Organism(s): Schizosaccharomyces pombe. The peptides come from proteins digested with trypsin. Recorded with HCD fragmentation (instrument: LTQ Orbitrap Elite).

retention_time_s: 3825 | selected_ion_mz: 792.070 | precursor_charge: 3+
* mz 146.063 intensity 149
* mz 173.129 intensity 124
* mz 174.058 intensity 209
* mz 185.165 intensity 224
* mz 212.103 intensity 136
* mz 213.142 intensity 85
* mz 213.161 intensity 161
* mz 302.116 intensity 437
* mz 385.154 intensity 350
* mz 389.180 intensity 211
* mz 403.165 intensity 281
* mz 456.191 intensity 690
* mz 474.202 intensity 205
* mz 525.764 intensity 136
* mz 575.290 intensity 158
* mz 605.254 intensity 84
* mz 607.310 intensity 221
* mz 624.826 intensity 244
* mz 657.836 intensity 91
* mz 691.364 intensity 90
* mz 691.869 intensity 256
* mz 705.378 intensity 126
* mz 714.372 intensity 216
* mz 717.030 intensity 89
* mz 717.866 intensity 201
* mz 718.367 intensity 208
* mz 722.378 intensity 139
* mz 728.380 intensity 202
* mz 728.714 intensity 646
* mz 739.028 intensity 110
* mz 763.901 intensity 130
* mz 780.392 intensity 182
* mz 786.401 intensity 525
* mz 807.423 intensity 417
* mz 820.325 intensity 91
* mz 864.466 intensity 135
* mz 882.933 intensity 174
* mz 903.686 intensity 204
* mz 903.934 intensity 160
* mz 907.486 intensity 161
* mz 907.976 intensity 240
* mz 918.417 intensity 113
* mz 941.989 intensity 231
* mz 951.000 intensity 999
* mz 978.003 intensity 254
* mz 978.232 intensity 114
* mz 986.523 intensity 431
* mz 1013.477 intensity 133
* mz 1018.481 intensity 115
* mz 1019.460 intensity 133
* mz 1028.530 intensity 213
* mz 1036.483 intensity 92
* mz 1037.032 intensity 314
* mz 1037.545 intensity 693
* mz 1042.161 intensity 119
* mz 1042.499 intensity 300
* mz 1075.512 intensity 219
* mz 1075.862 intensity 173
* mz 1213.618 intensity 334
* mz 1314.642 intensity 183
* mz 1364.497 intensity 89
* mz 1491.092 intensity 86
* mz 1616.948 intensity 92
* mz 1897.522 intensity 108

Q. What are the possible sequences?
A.
1. [Acetyl]-MQTASSLSVLTPLNEENVDRK: firm

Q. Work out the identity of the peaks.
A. 146.063: a1, 174.058: b1, 185.165: internal VL-CO, 213.161: internal VL, 302.116: b2, 385.154: b3-H2O, 403.165: b3, 456.191: b4-H2O, 474.202: b4, 607.310: y10(2+), 657.836: y11(2+), 705.378: y12-H2O(2+), 714.372: y12(2+), 763.901: y13(2+), 786.401: prec-NH3(3+), 807.423: y14(2+), 907.486: y16(2+), 941.989: y17-H2O(2+), 951.000: y17(2+), 978.003: y18-NH3(2+), 986.523: y18(2+), 1028.530: y19-NH3(2+), 1037.032: y19(2+), 1213.618: y10, 1314.642: y11

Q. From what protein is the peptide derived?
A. Histone-lysine N-methyltransferase, H3 lysine-36 specific (set2, O14026), residues 1 to 21.